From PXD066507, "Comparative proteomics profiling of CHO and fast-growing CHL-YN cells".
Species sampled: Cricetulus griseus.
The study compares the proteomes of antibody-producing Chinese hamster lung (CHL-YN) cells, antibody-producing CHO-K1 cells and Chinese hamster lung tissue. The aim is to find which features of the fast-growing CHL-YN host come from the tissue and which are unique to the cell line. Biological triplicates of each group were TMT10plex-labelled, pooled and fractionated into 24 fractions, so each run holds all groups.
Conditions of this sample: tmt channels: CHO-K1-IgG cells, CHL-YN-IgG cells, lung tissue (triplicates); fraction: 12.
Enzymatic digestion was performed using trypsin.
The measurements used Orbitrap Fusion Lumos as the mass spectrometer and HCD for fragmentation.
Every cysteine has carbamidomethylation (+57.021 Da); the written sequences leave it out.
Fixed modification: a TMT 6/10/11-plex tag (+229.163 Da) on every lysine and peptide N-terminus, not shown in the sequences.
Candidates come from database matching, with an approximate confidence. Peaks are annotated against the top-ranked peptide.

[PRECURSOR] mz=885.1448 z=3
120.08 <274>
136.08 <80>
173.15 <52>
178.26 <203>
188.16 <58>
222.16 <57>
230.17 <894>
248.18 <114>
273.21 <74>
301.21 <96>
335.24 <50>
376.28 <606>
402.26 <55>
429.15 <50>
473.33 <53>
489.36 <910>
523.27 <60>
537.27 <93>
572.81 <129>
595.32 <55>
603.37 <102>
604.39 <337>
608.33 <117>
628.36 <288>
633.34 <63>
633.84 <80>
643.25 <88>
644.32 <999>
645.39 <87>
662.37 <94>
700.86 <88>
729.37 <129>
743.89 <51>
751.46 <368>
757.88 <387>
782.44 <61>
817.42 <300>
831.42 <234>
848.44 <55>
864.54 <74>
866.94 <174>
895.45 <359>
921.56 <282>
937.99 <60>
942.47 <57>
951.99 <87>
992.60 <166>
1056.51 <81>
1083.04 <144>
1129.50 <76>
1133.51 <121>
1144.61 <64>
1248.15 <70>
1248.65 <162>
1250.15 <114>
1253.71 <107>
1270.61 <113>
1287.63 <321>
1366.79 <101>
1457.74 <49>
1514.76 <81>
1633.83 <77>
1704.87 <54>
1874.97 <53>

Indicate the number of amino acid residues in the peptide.
The peptide is 21 residues long.

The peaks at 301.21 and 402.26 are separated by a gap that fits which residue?
Here the gap is 101.05, a match for threonine (T) with its residue mass of 101.05.

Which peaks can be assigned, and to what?
376.28 y1+ | 489.36 y2+ | 604.39 y3+ | 751.46 y4+ | 864.54 y5+ | 921.56 y6+ | 992.60 y7+ | 1253.71 y10+ | 1366.79 y11+ | 301.21 b1+ | 402.26 b2+ | 645.39 b4+ | 537.27 b8++ | 1287.63 b10+ | 644.32 b10++ | 700.86 b11++ | 1457.74 b12+ | 729.37 b12++ | 1514.76 b13+ | 757.88 b13++ | 831.42 b14++ | 866.94 b15++ | 895.45 b16++ | 951.99 b17++ | 1083.04 b19++ | 628.36 b4-NH3+ | 782.44 b6-NH3+ | 942.47 b7-NH3+ | 1056.51 b8-NH3+ | 1270.61 b10-NH3+ | 273.21 a1+ | 429.15 internal PGCN | 643.25 internal PGCNVD | 120.08 imm(F) | 230.17 cleaved tag

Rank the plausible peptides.
1. ATSRPGCNVDLGGFAGLFDLK | very high, 99%

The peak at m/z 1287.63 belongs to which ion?
It is b10+ at m/z 1287.63: the first 10 residues (ATSRPGCNVD), charge 1+.